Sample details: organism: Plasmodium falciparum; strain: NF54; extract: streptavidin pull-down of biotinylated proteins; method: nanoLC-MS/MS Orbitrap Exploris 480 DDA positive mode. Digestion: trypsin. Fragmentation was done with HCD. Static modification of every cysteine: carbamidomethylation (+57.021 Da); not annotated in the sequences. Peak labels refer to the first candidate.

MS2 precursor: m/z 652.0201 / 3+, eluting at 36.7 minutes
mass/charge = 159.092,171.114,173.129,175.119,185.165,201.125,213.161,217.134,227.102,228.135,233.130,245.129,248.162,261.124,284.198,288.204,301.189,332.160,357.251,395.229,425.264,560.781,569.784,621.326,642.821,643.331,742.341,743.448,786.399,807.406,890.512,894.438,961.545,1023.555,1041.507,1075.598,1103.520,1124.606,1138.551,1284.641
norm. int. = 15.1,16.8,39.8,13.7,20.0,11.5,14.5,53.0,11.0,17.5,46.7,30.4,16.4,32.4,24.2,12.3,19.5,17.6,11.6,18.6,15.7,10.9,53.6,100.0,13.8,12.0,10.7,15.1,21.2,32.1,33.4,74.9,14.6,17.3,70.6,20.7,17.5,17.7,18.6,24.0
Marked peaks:
- 175.119: y1 +R
- 288.204: y2 +L
- 425.264: y3 +H
- 1023.555: y8
- 1124.606: y9 +T
- 1284.641: y10 +C
- 642.821: y10 2+
- 786.399: y13 2+ +SSI
- 171.114: b2 +GL
- 284.198: b3 +L
- 890.512: y7-H2O
Top hit: GLLVSSICTDQELLHLR
P(correct): 99%
Close rivals: none found
Mods: only the fixed ones | Theoretical neutral mass: 1953.0353 Da | Precursor error: +1.6 ppm | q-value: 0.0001 | Neutral mass: 1953.038 Da | Stretches of unproven order: G1-L2, S5-I7, D10-L14
Probably co-isolated: YPFSWPEFTK, charge 2, m/z 651.32; its peaks: y2 248.162, b2 261.124, y3 395.229, y5 621.326, y6 807.406, y7 894.438, y8 1041.507